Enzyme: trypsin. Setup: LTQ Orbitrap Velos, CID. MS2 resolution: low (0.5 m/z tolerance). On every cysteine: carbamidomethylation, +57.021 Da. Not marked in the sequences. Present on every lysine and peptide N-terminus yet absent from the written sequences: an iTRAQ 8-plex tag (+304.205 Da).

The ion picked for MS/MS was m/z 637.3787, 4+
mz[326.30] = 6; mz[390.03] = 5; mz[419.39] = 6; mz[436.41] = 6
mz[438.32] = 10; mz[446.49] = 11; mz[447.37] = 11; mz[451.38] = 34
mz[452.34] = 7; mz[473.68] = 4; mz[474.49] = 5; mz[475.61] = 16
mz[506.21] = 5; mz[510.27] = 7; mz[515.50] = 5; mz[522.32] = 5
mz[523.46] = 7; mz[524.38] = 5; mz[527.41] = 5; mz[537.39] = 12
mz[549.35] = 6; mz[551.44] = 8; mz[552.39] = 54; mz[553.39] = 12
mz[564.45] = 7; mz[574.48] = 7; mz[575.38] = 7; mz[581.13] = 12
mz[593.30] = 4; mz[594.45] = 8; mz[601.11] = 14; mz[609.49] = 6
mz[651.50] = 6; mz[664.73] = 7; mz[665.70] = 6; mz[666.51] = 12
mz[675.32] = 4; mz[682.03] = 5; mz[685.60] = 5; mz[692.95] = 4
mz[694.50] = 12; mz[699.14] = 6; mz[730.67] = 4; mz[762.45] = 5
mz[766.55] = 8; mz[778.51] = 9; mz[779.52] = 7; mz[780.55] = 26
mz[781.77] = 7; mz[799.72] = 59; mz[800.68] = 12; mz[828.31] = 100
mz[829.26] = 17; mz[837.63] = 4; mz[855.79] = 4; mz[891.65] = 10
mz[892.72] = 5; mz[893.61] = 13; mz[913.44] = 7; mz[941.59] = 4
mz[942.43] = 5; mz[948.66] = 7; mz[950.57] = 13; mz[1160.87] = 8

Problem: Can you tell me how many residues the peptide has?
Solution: It contains 16 residues.

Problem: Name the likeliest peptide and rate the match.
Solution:
* GDTGVKYGLVGLEPTK | near certain

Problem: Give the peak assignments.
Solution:
451.38: y(1)
552.39: y(2)
778.51: y(4)
891.65: y(5)
446.49: y(5)++
948.66: y(6)
1160.87: y(8)
581.13: y(8)++
609.49: y(9)++
799.72: b(10)++
828.31: b(11)++
452.34: y(1) iso1
553.39: y(2) iso1
892.72: y(5) iso1

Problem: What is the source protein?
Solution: SPRY domain-containing protein 4 (Spryd4, Q4FZT8, Rattus norvegicus), residues 48 to 63.

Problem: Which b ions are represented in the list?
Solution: b10 and b11.

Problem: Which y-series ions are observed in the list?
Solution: y1, y2, y4, y5, y6, y8 and y9.

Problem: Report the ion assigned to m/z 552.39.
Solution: The peak at m/z 552.39 is assigned to y(2), which represents the last 2 residues (TK), charge 1+.